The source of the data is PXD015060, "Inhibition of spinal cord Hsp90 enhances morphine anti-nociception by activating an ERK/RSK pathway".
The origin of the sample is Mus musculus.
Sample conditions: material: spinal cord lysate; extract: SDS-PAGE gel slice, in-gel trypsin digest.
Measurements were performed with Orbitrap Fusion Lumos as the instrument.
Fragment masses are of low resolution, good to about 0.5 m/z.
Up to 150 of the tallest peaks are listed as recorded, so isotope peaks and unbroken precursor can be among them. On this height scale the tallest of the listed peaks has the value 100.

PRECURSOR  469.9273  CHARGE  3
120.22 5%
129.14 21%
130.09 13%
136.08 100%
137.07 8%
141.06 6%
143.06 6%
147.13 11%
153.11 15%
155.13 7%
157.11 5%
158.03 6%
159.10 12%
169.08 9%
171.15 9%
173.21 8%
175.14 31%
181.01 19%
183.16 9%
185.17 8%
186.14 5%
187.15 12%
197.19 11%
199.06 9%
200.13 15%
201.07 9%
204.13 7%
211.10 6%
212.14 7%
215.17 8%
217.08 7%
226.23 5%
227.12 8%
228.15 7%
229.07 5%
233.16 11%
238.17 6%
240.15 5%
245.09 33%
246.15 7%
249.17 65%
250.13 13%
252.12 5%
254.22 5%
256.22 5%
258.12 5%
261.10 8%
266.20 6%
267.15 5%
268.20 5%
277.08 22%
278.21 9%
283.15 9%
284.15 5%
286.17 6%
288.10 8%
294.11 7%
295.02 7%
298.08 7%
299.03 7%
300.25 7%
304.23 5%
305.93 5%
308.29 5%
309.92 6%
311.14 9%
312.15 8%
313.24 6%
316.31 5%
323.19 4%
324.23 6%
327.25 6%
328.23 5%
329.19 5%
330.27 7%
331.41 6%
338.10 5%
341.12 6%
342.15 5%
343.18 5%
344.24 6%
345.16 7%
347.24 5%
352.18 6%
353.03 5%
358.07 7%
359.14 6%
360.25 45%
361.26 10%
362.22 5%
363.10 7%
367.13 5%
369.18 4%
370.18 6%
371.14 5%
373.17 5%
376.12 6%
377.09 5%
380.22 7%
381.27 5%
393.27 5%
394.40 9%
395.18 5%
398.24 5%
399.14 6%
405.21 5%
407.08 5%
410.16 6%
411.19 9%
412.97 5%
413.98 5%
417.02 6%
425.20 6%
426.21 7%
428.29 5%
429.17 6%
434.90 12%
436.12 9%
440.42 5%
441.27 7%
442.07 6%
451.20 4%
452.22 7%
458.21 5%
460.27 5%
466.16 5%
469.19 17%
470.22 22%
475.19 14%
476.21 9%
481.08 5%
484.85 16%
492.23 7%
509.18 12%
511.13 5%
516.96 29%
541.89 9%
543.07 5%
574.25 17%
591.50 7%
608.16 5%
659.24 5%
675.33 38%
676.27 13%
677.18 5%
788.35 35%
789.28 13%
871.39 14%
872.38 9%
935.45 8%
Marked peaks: 136.08 imm(Y), 249.17 a2, 360.25 y3, 675.33 y6, 788.35 y7, 175.14 y1, 516.96 y9²⁺, 277.08 b2, 574.25 y5, 475.19 y4, 676.27 y6+i, 789.28 y7+i, 361.26 y3+i, 935.45 y8, 376.12 b3
Possible identities:
1. YIVPM(+15.99)ITVDGKR (confidence 99%)
Modifications: oxidation on M5
Mass error: +0.6 ppm
Share of listed intensity explained: 31%
Protein: Aldo-keto reductase family 1 member A1 (Akr1a1, Q9JII6)
Location: 298-309
Organism: Mus musculus
Observed mass: 1406.760 Da